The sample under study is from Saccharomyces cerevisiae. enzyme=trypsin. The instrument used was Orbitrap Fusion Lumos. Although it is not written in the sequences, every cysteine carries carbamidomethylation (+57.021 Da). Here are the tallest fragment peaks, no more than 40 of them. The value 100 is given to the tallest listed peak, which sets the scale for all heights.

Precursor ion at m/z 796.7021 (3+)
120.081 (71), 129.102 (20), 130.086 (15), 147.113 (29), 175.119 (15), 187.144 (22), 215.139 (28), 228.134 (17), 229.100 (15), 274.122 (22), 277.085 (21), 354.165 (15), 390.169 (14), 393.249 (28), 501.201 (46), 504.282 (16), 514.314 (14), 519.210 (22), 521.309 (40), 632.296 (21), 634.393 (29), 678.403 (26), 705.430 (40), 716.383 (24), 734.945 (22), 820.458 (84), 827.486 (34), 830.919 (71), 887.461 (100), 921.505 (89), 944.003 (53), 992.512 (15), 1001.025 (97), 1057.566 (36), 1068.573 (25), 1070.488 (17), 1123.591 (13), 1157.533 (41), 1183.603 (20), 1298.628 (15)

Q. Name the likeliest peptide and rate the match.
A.
- ELEM[+15.9949]IGGTNEDDFTDAIQFVK | 99%

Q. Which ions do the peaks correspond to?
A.
ion	m/z
y1	147.113
y3	393.249
y4	521.309
y5	634.393
y6	705.430
y7	820.458
y8	921.505
y9	1068.573
y10	1183.603
y11	1298.628
b4	519.210
b5	632.296
y1-H2O	129.102
y1-NH3	130.086
y4-NH3	504.282
b3-H2O	354.165
b4-H2O	501.201
a2	215.139
IGG internal	228.134
EM[+15.9949] internal	277.085
LEM[+15.9949] internal	390.169
imm(F)	120.081

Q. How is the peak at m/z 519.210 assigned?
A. m/z 519.210 corresponds to b4, i.e. the first 4 residues (ELEM), charge 1+.

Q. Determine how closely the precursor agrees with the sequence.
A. The theoretical value, m/z 796.7019, yields a relative error of +0.3 ppm.

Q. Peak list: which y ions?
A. y1, y3, y4, y5, y6, y7, y8, y9, y10 and y11.